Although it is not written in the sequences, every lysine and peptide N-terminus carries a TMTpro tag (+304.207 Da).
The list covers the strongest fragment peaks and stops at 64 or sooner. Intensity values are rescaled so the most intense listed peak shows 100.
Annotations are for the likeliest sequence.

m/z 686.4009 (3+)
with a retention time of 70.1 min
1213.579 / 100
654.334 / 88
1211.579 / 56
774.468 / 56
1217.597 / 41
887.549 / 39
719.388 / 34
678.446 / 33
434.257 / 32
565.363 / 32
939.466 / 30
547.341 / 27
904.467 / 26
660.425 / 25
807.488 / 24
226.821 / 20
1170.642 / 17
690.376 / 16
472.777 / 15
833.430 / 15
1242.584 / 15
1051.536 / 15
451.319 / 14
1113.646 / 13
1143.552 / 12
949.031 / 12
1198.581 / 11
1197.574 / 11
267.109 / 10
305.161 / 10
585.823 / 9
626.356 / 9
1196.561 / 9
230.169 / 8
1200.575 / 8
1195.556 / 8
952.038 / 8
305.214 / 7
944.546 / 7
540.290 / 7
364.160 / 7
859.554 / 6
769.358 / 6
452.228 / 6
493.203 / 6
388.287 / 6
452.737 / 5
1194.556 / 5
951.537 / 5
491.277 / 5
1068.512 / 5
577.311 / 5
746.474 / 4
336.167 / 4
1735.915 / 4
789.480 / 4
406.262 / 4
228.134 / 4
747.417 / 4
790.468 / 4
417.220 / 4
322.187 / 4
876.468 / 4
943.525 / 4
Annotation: 451.319: y1 +K; 565.363: y2 +N; 678.446: y3 +L; 807.488: y4 +E; 944.546: y5 +H; 472.777: y5++; 1170.642: y7 +PE; 585.823: y7++; 434.257: b1 +E; 547.341: b2 +I; 660.425: b3 +L; 774.468: b4 +N; 887.549: b5 +L; 1113.646: b7 +PE; 690.376: b9++ +HE; 789.480: y4-H2O; 790.468: y4-NH3; 577.311: y7-NH3++; 747.417: y10-NH3++; 406.262: a1; 746.474: a4; 859.554: a5; 364.160: PEH internal; 493.203: PEHE internal; 305.214: cleaved tag
Peptide: EILNLPEHELNK
ID confidence: 99%
Lower-ranked matches: none close
PTMs: only the fixed ones
Formula: C80[13C]14H155N19[15N]4O27
Matched intensity: 39%
Cleavages seen: 10 of 11
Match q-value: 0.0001
Likely also present: EGLDNAFFR [z=2] - 322.187: y2; 491.277: b2; 540.290: y4; 654.334: y5; 719.388: b4; 769.358: y6; 833.430: b5; 904.467: b6; 939.466: y8; 1051.536: b7

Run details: Digestion of the proteins employed trypsin. The measurements were made on Orbitrap Fusion Lumos.